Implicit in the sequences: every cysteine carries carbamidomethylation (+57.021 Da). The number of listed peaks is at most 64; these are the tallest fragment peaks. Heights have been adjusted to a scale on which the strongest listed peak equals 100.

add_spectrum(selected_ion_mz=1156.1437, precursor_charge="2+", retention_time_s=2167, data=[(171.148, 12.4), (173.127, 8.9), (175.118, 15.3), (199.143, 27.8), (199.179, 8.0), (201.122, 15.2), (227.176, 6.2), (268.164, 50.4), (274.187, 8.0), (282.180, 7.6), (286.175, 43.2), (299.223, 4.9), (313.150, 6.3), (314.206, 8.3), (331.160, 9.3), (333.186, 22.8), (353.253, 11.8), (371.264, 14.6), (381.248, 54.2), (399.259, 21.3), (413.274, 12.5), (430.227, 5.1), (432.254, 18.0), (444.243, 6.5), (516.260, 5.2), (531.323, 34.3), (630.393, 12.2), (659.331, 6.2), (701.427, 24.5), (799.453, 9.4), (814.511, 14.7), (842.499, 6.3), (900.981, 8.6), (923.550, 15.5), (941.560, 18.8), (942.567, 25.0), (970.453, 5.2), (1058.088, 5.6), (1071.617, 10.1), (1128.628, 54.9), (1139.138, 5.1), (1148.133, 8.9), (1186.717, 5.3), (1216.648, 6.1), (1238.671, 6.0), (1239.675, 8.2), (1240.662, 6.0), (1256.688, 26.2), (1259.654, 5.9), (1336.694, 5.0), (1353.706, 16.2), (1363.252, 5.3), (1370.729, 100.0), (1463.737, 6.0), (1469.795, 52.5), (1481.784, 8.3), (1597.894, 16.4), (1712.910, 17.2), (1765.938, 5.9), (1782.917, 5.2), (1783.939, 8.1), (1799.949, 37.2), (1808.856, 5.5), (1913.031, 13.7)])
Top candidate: VVSIISDKVNQGEQIAVVVSAR [high, 99%]
Explained intensity: 86%
Cleavages seen: 19 of 21
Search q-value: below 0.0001
Protein: Aspartate kinase (Fjoh_1494, A5FJU6)
Protein's organism: Flavobacterium johnsoniae
Measured neutral mass: 2310.273 Da
Order not shown by the fragments: S20-A21
Marked peaks: 171.148 a2, 173.127 internal-SI-CO, 175.118 y1, 199.143 b2, 199.179 internal-II-CO, 201.122 internal-SI, 227.176 internal-II, 268.164 b3-H2O, 286.175 b3, 313.150 internal-SDK-H2O, 314.206 internal-SII, 331.160 internal-SDK, 333.186 y3, 371.264 a4, 381.248 b4-H2O, 399.259 b4, 413.274 internal-VSII, 430.227 internal-SDKV, 432.254 y4, 444.243 internal-ISDK, 531.323 y5, 630.393 y6, 701.427 y7, 799.453 y15(2+), 814.511 y8, 842.499 b8, 923.550 b9-H2O, 941.560 b9, 942.567 y9, 1071.617 y10, 1128.628 y11, 1238.671 y12-H2O, 1239.675 y12-H2O 13C, 1256.688 y12, 1353.706 y13-NH3, 1370.729 y13, 1469.795 y14, 1597.894 y15, 1712.910 y16, 1782.917 y17-NH3, 1799.949 y17, 1913.031 y18

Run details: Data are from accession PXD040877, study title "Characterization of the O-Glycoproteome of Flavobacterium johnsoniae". Sample from Flavobacterium johnsoniae UW101. Recorded for this sample: strain: UW101; material: soluble fraction; extract: SDS-PAGE gel bands, trypsin digest. Protease used: trypsin. The mass spectrometer was Orbitrap Fusion Lumos.